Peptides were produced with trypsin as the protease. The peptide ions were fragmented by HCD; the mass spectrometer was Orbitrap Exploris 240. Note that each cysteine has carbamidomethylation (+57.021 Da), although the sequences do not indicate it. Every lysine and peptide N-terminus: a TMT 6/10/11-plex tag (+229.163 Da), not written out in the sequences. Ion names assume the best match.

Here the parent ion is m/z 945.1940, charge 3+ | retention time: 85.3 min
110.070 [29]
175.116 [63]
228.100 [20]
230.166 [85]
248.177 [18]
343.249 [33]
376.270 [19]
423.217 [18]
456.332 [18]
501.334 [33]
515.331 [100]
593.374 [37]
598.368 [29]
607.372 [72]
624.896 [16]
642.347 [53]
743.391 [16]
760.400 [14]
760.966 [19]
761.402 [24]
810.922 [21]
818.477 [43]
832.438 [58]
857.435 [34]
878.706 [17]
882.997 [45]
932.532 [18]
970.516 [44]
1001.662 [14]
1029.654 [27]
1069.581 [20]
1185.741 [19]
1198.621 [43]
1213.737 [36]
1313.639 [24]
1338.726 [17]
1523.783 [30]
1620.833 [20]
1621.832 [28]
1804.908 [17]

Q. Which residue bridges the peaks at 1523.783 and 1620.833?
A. The two peaks differ by 97.050; this matches proline (P), residue mass 97.053.

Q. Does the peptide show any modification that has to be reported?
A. None to report.

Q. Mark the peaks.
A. 175.116 y1 +R, 642.347 y6, 743.391 y7 +T, 857.435 y8 +N, 970.516 y9 +I, 1069.581 y10 +V, 1198.621 y11 +E, 1313.639 y12 +D, 1523.783 y14 +PI, 1620.833 y15 +P, 810.922 y15 2+, 1804.908 y17 +PS, 343.249 b1 +L, 456.332 b2 +L, 1029.654 b5 +SKE, 515.331 b5 2+, 1213.737 b7 +PS, 607.372 b7 2+, 760.966 b10 2+ +PPI, 818.477 b11 2+ +D, 882.997 b12 2+ +E, 932.532 b13 2+ +V, 598.368 b7-H2O 2+, 1001.662 a5, 1185.741 a7, 423.217 internal PPID, 230.166 tag ion, 1621.832 y15 isotope

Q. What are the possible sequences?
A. LLSKEPSPPIDEVINTPGVVDR
Probability: 99%
Lower-ranked matches: none

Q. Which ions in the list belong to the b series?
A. b1, b2, b5, b7, b10, b11, b12 and b13.

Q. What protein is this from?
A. Importin subunit alpha-7 (Kpna6, O35345), residues 107 to 128.